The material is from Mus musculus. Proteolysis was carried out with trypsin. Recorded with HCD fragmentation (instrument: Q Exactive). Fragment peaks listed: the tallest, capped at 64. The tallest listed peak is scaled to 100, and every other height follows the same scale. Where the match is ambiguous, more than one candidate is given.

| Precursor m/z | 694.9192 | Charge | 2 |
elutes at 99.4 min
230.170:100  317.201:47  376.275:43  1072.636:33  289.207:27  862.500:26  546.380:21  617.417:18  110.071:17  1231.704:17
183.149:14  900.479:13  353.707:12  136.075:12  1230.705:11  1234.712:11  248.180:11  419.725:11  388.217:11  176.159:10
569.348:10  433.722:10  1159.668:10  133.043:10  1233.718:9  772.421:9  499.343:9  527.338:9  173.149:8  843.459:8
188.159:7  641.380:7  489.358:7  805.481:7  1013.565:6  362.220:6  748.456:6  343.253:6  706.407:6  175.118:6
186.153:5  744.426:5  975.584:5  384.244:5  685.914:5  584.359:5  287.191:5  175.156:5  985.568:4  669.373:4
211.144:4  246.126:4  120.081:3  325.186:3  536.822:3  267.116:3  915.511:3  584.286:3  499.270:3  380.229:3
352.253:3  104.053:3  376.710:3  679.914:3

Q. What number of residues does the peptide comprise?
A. Residue count: 10.

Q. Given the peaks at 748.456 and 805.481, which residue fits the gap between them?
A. The gap amounts to 57.025; the matching residue is glycine (G) at residue mass 57.021.

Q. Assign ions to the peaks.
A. immonium M 104.053 | internal PI-CO 183.149 | internal PI 211.144 | intact tag 230.170 | a1 289.207 | b1 317.201 | internal PIGG 325.186 | y1 376.275 | y2 489.358 | a3 499.343 | b3 527.338 | y9++ 536.822 | y3 546.380 | b4 584.359 | y4 617.417 | b5 641.380 | prec-H2O++ 685.914 | a6 744.426 | y5 748.456 | b6 772.421 | y6 805.481 | b7 843.459 | y7 862.500 | b8 900.479 | y8 975.584 | a9 985.568 | b9 1013.565 | y9 1072.636

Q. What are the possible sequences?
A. [TMT6plex]-SPIGGMAGIK[TMT6plex]
Assignment confidence: very high
Close rivals: nothing close